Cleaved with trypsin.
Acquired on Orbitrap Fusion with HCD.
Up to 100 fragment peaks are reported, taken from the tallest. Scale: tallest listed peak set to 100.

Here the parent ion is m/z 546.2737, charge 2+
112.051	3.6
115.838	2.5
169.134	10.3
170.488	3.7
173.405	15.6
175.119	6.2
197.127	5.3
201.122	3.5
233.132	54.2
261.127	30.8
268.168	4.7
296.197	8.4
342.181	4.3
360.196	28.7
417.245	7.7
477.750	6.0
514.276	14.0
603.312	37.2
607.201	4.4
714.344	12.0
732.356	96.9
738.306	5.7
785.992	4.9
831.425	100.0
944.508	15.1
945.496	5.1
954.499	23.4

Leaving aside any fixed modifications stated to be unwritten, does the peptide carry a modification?
Yes. Mods: oxidation on M1.

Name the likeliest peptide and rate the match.
1. M[Oxidation]LVEGELER: 99%

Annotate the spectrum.
y1 175.119 | b2-CH4SO 197.127 | a2 233.132 | b2 261.127 | b3-CH4SO 296.197 | b3-H2O 342.181 | b3 360.196 | y3 417.245 | prec-CH4SO(2+) 514.276 | y5 603.312 | y6-H2O 714.344 | y6 732.356 | y7 831.425 | y8 944.508

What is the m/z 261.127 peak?
You are looking at b2 at m/z 261.127, which corresponds to the first 2 residues (ML), charge 1+.

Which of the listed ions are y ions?
y1, y3, y5, y6, y7 and y8.

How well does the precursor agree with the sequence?
The error is 0.0 ppm relative to the theoretical m/z of 546.2737.